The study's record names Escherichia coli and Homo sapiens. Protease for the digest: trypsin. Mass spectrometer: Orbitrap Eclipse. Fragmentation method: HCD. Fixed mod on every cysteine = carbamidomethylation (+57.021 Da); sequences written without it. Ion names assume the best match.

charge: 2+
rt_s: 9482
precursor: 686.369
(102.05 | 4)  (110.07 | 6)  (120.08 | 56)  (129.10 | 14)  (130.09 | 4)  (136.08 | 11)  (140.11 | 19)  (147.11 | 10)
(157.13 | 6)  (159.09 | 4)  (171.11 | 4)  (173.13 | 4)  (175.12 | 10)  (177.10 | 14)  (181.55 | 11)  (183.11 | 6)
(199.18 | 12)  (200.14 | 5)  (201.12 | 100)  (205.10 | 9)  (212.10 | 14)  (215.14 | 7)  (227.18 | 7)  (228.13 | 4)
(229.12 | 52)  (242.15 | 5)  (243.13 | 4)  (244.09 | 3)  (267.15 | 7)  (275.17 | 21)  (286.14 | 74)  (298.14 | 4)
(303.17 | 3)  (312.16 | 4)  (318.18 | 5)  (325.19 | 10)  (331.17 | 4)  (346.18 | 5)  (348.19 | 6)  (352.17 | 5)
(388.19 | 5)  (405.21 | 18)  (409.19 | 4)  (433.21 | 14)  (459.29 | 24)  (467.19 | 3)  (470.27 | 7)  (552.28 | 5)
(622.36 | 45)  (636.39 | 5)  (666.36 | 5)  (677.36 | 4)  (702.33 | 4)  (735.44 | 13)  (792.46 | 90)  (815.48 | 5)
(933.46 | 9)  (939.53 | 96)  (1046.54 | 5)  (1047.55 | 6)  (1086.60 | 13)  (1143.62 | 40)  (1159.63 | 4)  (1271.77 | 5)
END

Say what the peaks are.
120.08: immonium F
129.10: y1-H2O
130.09: y1-NH3
136.08: immonium Y
147.11: y1
171.11: internal-LG
177.10: internal-GF-CO
200.14: y2-H2O
201.12: a2
205.10: internal-GF
229.12: b2
242.15: internal-K[Propionyl]G
275.17: y3
286.14: b3
318.18: internal-LGF
348.19: internal-YK[Propionyl]
352.17: internal-GFF
405.21: a4
409.19: internal-GFFG
433.21: b4
459.29: y4
470.27: y8++
622.36: y5
677.36: precursor-H2O++
735.44: y6
792.46: y7
939.53: y8
1086.60: y9
1143.62: y10

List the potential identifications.
  DLGFFGIYK[Propionyl]GAK (90%)

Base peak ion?
Ion a2 is the peak at m/z 201.12: the first 2 residues (DL), charge 1+, minus CO.

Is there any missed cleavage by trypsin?
None.

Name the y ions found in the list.
y1, y3, y4, y5, y6, y7, y8, y9 and y10.